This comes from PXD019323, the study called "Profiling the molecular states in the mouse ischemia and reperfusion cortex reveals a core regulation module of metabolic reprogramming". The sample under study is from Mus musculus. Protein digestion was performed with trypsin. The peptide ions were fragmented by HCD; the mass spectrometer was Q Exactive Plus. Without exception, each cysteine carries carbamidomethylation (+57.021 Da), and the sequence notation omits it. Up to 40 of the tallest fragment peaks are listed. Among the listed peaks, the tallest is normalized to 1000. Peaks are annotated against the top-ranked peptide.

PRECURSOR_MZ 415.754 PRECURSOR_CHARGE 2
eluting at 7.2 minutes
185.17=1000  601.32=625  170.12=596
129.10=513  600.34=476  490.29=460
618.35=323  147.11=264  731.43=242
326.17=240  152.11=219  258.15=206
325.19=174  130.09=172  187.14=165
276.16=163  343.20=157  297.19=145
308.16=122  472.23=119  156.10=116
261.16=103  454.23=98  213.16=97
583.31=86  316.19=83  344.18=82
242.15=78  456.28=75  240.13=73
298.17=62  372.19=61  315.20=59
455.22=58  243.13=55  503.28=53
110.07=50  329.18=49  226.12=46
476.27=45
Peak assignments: y1 +K at 147.11; y4 +ETI at 490.29; y5 +Q at 618.35; y6 +L at 731.43; b2 +VL at 213.16; y1-H2O at 129.10; y1-NH3 at 130.09; y5-H2O at 600.34; y5-NH3 at 601.32; a2 at 185.17; internal LQ at 242.15
What it could be:
* VLQETIK | 80%
Neutral mass: 829.493 Da